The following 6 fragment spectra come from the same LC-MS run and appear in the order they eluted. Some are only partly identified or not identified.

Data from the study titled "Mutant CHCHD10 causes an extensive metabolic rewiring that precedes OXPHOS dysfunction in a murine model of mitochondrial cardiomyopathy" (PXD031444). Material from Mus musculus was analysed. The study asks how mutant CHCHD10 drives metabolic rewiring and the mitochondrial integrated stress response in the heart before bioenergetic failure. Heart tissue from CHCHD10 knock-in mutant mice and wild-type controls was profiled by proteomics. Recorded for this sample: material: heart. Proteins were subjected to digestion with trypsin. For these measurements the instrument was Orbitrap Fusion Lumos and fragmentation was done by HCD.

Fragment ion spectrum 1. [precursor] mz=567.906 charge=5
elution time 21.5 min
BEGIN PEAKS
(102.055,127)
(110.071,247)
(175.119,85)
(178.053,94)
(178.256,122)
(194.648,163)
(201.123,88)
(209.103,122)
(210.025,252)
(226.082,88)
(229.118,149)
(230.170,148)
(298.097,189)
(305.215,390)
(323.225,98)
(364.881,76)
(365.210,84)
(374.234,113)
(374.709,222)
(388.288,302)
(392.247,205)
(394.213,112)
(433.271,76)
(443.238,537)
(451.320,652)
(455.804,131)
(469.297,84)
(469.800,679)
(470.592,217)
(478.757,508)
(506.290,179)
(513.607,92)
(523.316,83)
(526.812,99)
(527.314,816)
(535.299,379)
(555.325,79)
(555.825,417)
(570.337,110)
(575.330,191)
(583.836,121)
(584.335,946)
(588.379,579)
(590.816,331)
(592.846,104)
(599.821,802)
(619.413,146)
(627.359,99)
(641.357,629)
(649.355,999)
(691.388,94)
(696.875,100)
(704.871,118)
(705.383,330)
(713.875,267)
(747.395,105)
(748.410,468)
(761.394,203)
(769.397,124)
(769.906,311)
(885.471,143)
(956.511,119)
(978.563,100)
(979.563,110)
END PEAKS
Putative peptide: (+304.21)-SNK(+304.21)N(+0.98)GGNQEVEIAHC(+57.02)HK(+304.21)
Reliability: confident, 98%
Matched intensity: 78% | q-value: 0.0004 | Protein: cAMP-dependent protein kinase type II-alpha regulatory subunit (Prkar2a, P12367) | Organism: Mus musculus | Observed mass: 2834.494 Da
Explained peaks: 451.320 y1+ +K(+304.21), 588.379 y2+ +H, 748.410 y3+ +C(+57.02), 374.709 y3++, 885.471 y4+ +H, 443.238 y4++, 956.511 y5+ +A, 478.757 y5++, 535.299 y6++ +I, 599.821 y7++ +E, 649.355 y8++ +V, 713.875 y9++ +E, 392.247 b1+ +(+304.21)-S, 506.290 b2+ +N, 469.800 b3++ +K(+304.21), 527.314 b4++ +N(+0.98), 555.825 b5++ +G, 584.335 b6++ +G, 641.357 b7++ +N, 705.383 b8++ +Q, 769.906 b9++ +E, 590.816 y7-H2O++, 704.871 y9-H2O++, 769.397 y10-NH3++, 575.330 b6-H2O++, 696.875 b8-NH3++, 761.394 b9-NH3++, 201.123 int(EV-CO), 209.103 int(AH), 229.118 int(EV), 298.097 int(HC(+57.02)), 102.055 immonium E, 110.071 immonium H, 305.215 whole tag

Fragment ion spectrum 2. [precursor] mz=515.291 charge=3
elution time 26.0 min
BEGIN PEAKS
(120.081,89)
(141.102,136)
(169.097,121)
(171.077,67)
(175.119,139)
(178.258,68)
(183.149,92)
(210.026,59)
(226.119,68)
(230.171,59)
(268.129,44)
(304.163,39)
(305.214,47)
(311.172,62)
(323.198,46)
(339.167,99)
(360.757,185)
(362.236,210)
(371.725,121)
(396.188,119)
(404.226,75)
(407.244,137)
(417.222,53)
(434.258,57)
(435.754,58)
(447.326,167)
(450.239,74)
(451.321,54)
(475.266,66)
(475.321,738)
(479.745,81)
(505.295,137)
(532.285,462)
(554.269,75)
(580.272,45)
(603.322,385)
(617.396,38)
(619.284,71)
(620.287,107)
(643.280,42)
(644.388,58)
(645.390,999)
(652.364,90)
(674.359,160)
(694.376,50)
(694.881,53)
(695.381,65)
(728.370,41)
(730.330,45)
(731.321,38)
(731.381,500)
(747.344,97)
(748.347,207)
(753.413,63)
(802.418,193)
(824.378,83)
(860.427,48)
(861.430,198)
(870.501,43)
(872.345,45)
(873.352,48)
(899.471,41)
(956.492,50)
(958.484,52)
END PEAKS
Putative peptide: (+304.21)-GIP(+15.99)GPAGAAGATGAR
Reliability: fairly confident, 90%
Matched intensity: 63% | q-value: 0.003 | Protein: Collagen alpha-2(I) chain (Col1a2, Q01149) | Organism: Mus musculus | Observed mass: 1542.851 Da
Explained peaks: 175.119 y1+ +R, 404.226 y4+ +TGA, 475.266 y5+ +A, 532.285 y6+ +G, 603.322 y7+ +A, 674.359 y8+ +A, 731.381 y9+ +G, 802.418 y10+ +A, 899.471 y11+ +P, 450.239 y11++, 956.492 y12+ +G, 362.236 b1+ +(+304.21)-G, 475.321 b2+ +I, 645.390 b4+ +P(+15.99)G, 870.501 b7+ +PAG, 447.326 a2+, 617.396 a4+, 141.102 int(PA-CO), 169.097 int(PA), 171.077 int(P(+15.99)G), 226.119 int(GPA), 268.129 int(P(+15.99)GP), 339.167 int(P(+15.99)GPA), 396.188 int(P(+15.99)GPAG), 305.214 whole tag

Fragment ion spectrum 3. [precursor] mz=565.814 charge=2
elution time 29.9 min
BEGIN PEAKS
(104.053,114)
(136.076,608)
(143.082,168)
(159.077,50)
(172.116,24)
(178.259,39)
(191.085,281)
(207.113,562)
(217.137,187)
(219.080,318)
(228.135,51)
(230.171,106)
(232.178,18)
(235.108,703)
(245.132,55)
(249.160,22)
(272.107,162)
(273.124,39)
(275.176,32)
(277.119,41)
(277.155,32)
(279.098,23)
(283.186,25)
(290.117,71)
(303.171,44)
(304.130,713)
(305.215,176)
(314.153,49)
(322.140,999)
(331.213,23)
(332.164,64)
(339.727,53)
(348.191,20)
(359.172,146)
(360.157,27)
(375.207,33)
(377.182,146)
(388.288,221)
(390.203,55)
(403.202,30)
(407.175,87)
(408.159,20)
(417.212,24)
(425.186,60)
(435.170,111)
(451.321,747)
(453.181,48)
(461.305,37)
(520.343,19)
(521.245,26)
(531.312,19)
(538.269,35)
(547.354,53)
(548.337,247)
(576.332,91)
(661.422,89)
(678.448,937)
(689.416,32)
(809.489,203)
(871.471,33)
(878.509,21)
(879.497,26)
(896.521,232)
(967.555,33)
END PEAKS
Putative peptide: YASMINK(+304.21)
Reliability: confident, 98%
Matched intensity: 82% | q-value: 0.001 | Protein: NADH dehydrogenase [ubiquinone] 1 alpha subcomplex subunit 3 (Ndufa3, Q9CQ91) | Organism: Mus musculus | Observed mass: 1129.613 Da
Explained peaks: 451.321 y1+ +K(+304.21), 678.448 y3+ +IN, 809.489 y4+ +M, 896.521 y5+ +S, 967.555 y6+ +A, 235.108 b2+ +YA, 322.140 b3+ +S, 453.181 b4+ +M, 547.354 y2-H2O+, 548.337 y2-NH3+, 661.422 y3-NH3+, 878.509 y5-H2O+, 879.497 y5-NH3+, 304.130 b3-H2O+, 435.170 b4-H2O+, 207.113 a2+, 425.186 a4+, 159.077 int(AS), 191.085 int(SM-CO), 217.137 int(MI-CO), 219.080 int(SM), 228.135 int(IN), 245.132 int(MI), 272.107 int(ASM-H2O), 290.117 int(ASM), 314.153 int(SMI-H2O), 332.164 int(SMI), 403.202 int(ASMI), 104.053 immonium M, 136.076 immonium Y, 305.215 whole tag

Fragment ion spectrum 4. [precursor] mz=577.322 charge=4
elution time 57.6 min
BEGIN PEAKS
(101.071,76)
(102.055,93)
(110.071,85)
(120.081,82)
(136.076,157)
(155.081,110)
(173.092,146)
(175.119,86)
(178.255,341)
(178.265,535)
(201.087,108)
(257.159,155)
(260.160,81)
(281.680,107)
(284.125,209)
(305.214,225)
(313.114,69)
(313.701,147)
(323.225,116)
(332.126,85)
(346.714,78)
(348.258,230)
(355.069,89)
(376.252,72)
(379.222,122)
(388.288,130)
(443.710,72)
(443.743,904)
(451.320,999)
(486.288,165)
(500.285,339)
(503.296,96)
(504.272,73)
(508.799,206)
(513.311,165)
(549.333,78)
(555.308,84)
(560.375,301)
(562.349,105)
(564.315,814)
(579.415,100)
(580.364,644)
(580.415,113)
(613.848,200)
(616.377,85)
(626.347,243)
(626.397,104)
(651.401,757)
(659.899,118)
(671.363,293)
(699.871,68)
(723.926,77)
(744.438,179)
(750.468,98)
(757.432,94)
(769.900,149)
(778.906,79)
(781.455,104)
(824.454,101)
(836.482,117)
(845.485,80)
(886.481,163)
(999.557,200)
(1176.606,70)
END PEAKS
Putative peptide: (+304.21)-AHLMEIQVN(+0.98)GGTVAEK(+304.21)
Reliability: confident, 98%
Matched intensity: 63% | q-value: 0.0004 | Protein: Large ribosomal subunit protein uL3 (Rpl3, P27659) | Organism: Mus musculus | Observed mass: 2305.259 Da
Explained peaks: 451.320 y1+ +K(+304.21), 580.364 y2+ +E, 651.401 y3+ +A, 750.468 y4+ +V, 376.252 b1+ +(+304.21)-A, 513.311 b2+ +H, 257.159 b2++, 626.397 b3+ +L, 313.701 b3++, 757.432 b4+ +M, 379.222 b4++, 886.481 b5+ +E, 443.743 b5++, 999.557 b6+ +I, 500.285 b6++, 564.315 b7++ +Q, 613.848 b8++ +V, 671.363 b9++ +N(+0.98), 699.871 b10++ +G, 778.906 b12++ +GT, 562.349 y2-H2O+, 281.680 y2-H2O++, 555.308 b7-H2O++, 769.900 b12-H2O++, 348.258 a1+, 173.092 int(AE-CO), 201.087 int(AE), 101.071 immonium Q, 102.055 immonium E, 110.071 immonium H, 305.214 whole tag

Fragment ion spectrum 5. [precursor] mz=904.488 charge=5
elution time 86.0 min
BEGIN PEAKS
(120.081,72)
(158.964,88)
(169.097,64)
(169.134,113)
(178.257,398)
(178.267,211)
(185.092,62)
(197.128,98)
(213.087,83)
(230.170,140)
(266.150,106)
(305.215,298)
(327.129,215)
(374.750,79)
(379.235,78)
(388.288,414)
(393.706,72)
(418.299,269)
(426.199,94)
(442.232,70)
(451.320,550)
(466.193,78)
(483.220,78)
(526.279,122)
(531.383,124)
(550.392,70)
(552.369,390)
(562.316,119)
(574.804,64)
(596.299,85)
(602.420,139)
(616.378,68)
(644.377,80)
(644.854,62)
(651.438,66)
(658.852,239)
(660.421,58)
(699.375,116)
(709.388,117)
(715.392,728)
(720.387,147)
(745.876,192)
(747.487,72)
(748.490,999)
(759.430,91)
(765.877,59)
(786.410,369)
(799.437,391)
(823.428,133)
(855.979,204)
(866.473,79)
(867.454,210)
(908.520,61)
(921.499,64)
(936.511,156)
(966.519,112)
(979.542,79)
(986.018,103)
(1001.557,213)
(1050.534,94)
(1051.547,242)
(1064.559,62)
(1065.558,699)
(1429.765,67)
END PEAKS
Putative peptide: (+304.21)-GAEHSPPAPPALPALMEEMGK(+304.21)DTEASSSATTVPVTK(+304.21) picked at isotope +1
Reliability: fairly confident, 90%
Matched intensity: 53% | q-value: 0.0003 | Protein: Cardiomyopathy-associated protein 5 (Cmya5, E9QLJ0) | Organism: Mus musculus | Observed mass: 4517.404 Da (M+1 peak)
Explained peaks: 451.320 y1+ +K(+304.21), 552.369 y2+ +T, 651.438 y3+ +V, 748.490 y4+ +P, 374.750 y4++, 562.316 b3+ +(+304.21)-GAE, 699.375 b4+ +H, 786.410 b5+ +S, 393.706 b5++, 442.232 b6++ +P, 1051.547 b8+ +PA, 526.279 b8++, 574.804 b9++ +P, 658.852 b11++ +PA, 1429.765 b12+ +L, 715.392 b12++, 799.437 b14++ +PA, 855.979 b15++ +L, 921.499 b16++ +M, 986.018 b17++ +E, 1050.534 b18++ +E, 169.097 int(PA), 169.134 int(VP-CO), 185.092 int(SP), 197.128 int(VP), 266.150 int(PPA), 379.235 int(PPAL), 305.215 whole tag

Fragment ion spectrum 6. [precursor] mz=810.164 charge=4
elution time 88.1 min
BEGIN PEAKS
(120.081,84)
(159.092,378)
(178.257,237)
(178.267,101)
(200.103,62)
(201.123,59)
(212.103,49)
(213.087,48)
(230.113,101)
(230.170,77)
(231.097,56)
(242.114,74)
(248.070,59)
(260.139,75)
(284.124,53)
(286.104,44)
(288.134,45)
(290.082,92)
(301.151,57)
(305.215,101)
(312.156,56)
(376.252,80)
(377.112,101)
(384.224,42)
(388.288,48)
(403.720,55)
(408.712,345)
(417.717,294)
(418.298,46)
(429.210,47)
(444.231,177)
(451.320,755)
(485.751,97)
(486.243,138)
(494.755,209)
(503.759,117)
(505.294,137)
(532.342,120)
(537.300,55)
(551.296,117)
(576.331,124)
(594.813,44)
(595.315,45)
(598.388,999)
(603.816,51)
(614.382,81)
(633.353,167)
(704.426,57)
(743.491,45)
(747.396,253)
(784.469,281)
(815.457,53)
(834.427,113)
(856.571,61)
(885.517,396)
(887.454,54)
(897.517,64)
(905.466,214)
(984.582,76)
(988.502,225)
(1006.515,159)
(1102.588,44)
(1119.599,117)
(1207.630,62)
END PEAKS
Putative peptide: (+304.21)-AEAGNSATLSC(+57.02)EVTQAQTEVTWFK(+304.21) picked at isotope +1
Reliability: tentative, 40%
Next best: (+304.21)-AEAGNSATLSC(+57.02)EVTQAQ(+0.98)TEVTWFK(+304.21), doubtful, 30%; (+304.21)-AEAGNSATLSC(+57.02)EVTQ(+0.98)AQTEVTWFK(+304.21), doubtful, 30%
Protein: Obscurin (Obscn, A2AAJ9) | Organism: Mus musculus | Observed mass: 3236.627 Da (M+1 peak)
Explained peaks (top candidate): 451.320 y1+ +K(+304.21), 598.388 y2+ +F, 784.469 y3+ +W, 885.517 y4+ +T, 984.582 y5+ +V, 376.252 b1+ +(+304.21)-A, 505.294 b2+ +E, 576.331 b3+ +A, 633.353 b4+ +G, 747.396 b5+ +N, 834.427 b6+ +S, 905.466 b7+ +A, 1006.515 b8+ +T, 1119.599 b9+ +L, 384.224 y3-NH3++, 887.454 b7-H2O+, 988.502 b8-H2O+, 200.103 int(QA), 201.123 int(LS), 212.103 int(TQ-H2O), 213.087 int(TE-H2O), 230.113 int(TQ), 231.097 int(TE), 248.070 int(SC(+57.02)), 260.139 int(TW-CO), 288.134 int(TW), 290.082 int(C(+57.02)E), 301.151 int(TQA), 377.112 int(SC(+57.02)E), 429.210 int(TQAQ), 120.081 immonium F, 159.092 immonium W, 305.215 whole tag